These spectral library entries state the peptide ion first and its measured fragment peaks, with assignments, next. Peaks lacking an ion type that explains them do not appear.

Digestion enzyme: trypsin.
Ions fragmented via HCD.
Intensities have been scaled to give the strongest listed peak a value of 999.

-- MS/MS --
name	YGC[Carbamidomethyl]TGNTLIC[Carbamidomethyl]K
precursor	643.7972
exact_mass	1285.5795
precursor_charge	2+
136.076;999 Y immonium
147.113;694 y1
221.093;140 b2
307.145;458 y2
381.125;149 b3
420.225;194 y3
805.427;347 y7
906.475;305 y8
1123.525;216 y10
Confidence: very strong, 99%